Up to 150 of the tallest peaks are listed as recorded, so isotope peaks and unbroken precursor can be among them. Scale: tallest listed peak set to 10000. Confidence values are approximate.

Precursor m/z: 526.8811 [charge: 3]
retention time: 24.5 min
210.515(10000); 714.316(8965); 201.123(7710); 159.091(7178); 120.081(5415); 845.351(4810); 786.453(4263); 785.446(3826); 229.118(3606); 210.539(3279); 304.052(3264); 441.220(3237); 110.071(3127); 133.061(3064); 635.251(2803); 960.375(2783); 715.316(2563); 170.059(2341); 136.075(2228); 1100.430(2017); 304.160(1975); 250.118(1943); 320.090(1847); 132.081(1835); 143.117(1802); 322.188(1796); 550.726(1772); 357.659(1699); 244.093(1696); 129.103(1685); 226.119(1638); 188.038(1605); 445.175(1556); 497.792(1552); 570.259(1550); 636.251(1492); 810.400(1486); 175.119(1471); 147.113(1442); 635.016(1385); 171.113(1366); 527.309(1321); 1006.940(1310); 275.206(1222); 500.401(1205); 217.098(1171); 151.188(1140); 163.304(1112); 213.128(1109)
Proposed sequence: VEWGM(+15.99)DMGSEHER - 99%
Precursor mass error: -1.5 ppm
Protein match: asparagine--tRNA ligase (TGME49_270510, S8EYC0)
Protein positions: 541-553
Residues whose order the peaks leave open: V1-E2, W3-M5, G8-S9
Ions assigned: immonium H 110.071, immonium W 159.091, y1 175.119, a2 201.123, b2 229.118, y2 304.160, internal-GM(+15.99)D 320.090, y6²⁺ 357.659, y3 441.220, y4 570.259, y6 714.316, y6+i 715.316, y7 845.351, y8 960.375, y10-CH4SO 1100.430

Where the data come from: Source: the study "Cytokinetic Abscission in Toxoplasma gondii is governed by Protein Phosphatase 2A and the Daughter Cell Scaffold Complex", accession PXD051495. organism=Toxoplasma gondii. The study characterizes a predicted protein phosphatase 2A complex (PP2A-2) and Daughter Cell Scaffold proteins needed for cytokinetic abscission in Toxoplasma gondii tachyzoites. Co-immunoprecipitation of epitope-tagged PP2A-A2 (myc) and PP2A-C2 (Ty) from conditional knockdown strains, with the parental DiCre strain as control, was analysed by mass spectrometry to find interacting partners, in one biological replicate; the soluble input fraction was also analysed. For digestion, trypsin was used. Spectra were acquired on Q Exactive HF.